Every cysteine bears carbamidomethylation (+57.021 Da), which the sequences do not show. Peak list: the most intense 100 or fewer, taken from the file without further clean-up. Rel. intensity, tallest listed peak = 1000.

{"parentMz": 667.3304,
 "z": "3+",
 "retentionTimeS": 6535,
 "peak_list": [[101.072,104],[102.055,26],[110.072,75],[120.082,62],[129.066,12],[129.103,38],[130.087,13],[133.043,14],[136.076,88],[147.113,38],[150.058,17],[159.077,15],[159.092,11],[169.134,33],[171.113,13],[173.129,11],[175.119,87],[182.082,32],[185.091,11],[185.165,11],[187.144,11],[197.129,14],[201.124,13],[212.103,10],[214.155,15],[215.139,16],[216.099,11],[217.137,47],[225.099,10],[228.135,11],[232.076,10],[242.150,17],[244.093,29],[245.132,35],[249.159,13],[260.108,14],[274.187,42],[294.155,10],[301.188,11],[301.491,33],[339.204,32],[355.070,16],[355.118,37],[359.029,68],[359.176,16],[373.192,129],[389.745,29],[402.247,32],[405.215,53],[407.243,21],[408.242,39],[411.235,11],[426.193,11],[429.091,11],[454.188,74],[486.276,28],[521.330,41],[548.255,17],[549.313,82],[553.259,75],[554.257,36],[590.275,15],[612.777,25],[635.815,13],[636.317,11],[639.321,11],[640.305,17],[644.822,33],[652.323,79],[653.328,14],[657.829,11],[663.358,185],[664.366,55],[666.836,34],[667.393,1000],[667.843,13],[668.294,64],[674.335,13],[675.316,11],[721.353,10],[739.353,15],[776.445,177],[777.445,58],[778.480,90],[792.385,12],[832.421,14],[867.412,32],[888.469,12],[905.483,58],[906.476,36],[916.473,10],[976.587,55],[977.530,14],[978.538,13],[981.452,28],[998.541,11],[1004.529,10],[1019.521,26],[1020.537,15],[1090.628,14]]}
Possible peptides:
  GCHVVVSAGNNELNFQVR: very strong
Formula: C84H134N28O27S | Intensity explained: 38% | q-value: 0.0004 | Protein match: Sorting nexin-17 (SNX17, A0A8V0Y440) | Taxon: Gallus gallus | Precursor neutral mass: 1998.969 Da
Fragment matches:
175.119 y1
274.187 y2
402.247 y3
549.313 y4
663.358 y5
776.445 y6
905.483 y7
1019.521 y8
355.118 b3
454.188 b4
553.259 b5
652.323 b6
739.353 b7
867.412 b9
981.452 b10
548.255 b11++
612.777 b12++
888.469 y7-NH3
721.353 b7-H2O
792.385 b8-H2O
426.193 a4
129.066 int(AG)
159.077 int(SA)
216.099 int(SAG)
228.135 int(LN)
244.093 int(NE)
101.072 immonium Q
102.055 immonium E
110.072 immonium H
120.082 immonium F
133.043 immonium C(cam)
653.328 b6 13C
664.366 y5 13C
777.445 y6 13C

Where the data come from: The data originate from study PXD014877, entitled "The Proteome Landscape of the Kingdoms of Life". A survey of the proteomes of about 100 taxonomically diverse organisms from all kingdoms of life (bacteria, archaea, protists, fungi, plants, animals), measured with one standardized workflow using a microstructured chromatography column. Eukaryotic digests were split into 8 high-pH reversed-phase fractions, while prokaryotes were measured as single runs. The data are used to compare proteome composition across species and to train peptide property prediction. Experimental condition: organism: Gallus gallus; fraction: high-pH fraction 7. Proteolysis was carried out with trypsin. The measurements used Q Exactive as the mass spectrometer and HCD for fragmentation.